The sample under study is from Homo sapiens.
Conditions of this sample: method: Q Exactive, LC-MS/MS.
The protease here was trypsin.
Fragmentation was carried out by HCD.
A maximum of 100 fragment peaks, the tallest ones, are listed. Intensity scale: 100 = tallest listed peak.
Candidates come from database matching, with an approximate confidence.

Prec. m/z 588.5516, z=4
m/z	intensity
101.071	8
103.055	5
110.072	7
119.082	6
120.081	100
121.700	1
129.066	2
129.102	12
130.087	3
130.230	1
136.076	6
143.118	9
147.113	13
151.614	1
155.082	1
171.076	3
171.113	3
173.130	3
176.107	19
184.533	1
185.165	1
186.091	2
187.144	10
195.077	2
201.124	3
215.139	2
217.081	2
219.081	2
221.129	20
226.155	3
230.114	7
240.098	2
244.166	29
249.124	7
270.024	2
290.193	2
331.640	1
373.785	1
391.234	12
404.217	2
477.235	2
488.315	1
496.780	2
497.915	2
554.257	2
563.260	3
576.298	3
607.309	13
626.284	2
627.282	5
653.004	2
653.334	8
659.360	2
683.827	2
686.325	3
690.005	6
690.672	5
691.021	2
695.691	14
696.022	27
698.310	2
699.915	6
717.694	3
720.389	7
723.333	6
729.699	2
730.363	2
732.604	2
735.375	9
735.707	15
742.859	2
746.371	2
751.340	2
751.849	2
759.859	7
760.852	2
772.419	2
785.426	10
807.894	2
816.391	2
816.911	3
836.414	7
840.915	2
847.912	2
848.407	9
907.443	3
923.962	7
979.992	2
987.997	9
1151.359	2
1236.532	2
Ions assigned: 101.071 [imm Q] | 110.072 [imm H] | 120.081 [imm F] | 129.102 [y1-H2O] | 130.087 [y1-NH3] | 136.076 [imm Y] | 147.113 [y1] | 173.130 [int. LS-CO] | 187.144 [int. LT-CO] | 201.124 [int. LS] | 215.139 [int. LT] | 217.081 [int. TD] | 221.129 [a2] | 226.155 [y2-H2O] | 230.114 [int. TQ] | 244.166 [y2] | 249.124 [b2] | 391.234 [y3] | 477.235 [int. LTDF] | 607.309 [y5] | 720.389 [y6] | 735.375 [y18^3] | 735.707 [b18^3] | 751.340 [b12-NH3^2] | 759.859 [b12^2] | 785.426 [y13^2] | 807.894 [b13-NH3^2] | 816.391 [b13^2] | 923.962 [y15^2] | 987.997 [y16^2]
Rank 1: FTQQNYHDRLSQILTDFPK (confident)
Modifications: none
Formula: C106H159N29O32
Calculated monoisotopic mass: 2350.1706 Da
Precursor mass error: +2.8 ppm
Explained intensity: 59%
Taxon: Homo sapiens